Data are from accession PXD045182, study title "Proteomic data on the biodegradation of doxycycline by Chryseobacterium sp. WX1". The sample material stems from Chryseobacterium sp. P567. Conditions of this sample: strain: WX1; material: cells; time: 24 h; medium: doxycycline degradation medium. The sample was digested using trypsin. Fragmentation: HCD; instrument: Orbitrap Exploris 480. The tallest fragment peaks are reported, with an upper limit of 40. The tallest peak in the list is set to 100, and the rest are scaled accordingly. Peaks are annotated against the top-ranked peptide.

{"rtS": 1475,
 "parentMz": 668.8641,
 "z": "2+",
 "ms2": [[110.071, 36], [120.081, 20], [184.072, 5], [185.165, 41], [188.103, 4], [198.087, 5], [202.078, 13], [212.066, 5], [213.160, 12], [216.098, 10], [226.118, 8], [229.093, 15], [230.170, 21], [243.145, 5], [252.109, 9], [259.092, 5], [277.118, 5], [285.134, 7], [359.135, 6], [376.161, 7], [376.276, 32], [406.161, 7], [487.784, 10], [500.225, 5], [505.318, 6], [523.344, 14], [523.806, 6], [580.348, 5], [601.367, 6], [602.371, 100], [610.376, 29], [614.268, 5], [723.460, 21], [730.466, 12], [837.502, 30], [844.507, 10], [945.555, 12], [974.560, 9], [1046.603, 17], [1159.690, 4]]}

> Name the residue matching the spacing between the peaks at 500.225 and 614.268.
It works out to 114.043, which fits asparagine (N) (residue mass 114.043).

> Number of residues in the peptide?
9 residues in total.

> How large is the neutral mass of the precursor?
1335.714 Da, obtained as 2 × (m/z − 1.00728).

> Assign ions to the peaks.
376.28	y1
523.34	y2
610.38	y3
723.46	y4
837.50	y5
974.56	y6
487.78	y6++
216.10	b2
500.23	b4
614.27	b5
198.09	b2-H2O
188.10	a2
110.07	immonium H
120.08	immonium F
230.17	tag ion

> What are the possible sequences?
NTFHNLSFK[TMT6plex]
Confidence: high, 99%

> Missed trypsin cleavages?
Count: 0.

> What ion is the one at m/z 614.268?
Identity of m/z 614.268: b5 - the first 5 residues (NTFHN), charge 1+.

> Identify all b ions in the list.
b2, b4 and b5.

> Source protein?
TonB-dependent receptor (EU348_19055, A0A411DS12, Chryseobacterium indologenes), residues 339 to 347.